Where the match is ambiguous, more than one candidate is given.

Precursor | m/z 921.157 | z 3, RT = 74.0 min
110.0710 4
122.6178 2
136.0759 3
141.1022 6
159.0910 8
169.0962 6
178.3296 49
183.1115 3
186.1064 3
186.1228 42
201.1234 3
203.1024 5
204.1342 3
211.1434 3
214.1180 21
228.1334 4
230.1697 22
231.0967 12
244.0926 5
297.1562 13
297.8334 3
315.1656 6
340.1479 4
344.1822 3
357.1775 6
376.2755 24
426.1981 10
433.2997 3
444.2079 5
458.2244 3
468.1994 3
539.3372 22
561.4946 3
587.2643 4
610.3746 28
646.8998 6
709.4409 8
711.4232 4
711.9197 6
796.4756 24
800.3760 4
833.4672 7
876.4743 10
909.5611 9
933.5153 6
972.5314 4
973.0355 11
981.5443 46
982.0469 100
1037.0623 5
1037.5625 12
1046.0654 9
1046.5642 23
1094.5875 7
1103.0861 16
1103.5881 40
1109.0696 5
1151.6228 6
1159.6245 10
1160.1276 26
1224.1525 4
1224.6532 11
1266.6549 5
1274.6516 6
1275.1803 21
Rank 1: NVTELNEPLSNEERNLLSVAYK[+229.1629]
Match confidence: 99%
Alternative assignments: n/a
Calculated mass: 2760.4497 Da | Intensity explained: 77% | Backbone bonds with an ion: 15 of 21 | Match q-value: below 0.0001
Marked peaks: 136.08 is imm. Y, 183.11 is internal-VT-H2O, 186.12 is a2, 201.12 is internal-VT, 203.10 is internal-TE-CO, 211.14 is internal-PL, 214.12 is b2, 228.13 is internal-LN, 230.17 is cleaved tag, 231.10 is internal-TE, 244.09 is internal-NE, 297.16 is b3-H2O, 315.17 is b3, 344.18 is internal-TEL, 357.18 is internal-ELN, 376.28 is y1, 426.20 is b4-H2O, 444.21 is b4, 458.22 is internal-TELN, 539.34 is y2, 610.37 is y3, 646.90 is y9²⁺, 709.44 is y4, 711.42 is y10²⁺, 711.92 is y10²⁺ M+1, 796.48 is y5, 800.38 is b7, 876.47 is y13²⁺, 909.56 is y6, 972.53 is y15-H2O²⁺, 973.04 is y15-NH3²⁺, 981.54 is y15²⁺, 982.05 is y15²⁺ M+1, 1037.06 is y16-H2O²⁺, 1037.56 is y16-H2O²⁺ M+1, 1046.07 is y16²⁺, 1103.09 is y17²⁺, 1103.59 is y17²⁺ M+1, 1159.62 is y18²⁺, 1160.13 is y18²⁺ M+1, 1224.15 is y19²⁺, 1224.65 is y19²⁺ M+1

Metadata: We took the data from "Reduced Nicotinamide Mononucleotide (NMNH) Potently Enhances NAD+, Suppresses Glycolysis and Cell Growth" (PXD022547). The material is from Homo sapiens. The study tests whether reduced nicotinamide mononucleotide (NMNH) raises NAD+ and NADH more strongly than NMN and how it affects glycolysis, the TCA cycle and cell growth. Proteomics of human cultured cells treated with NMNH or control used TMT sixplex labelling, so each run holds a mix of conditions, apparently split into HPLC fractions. Cleaved with trypsin. The mass spectrometer used was Orbitrap Fusion Lumos, with HCD as the fragmentation method.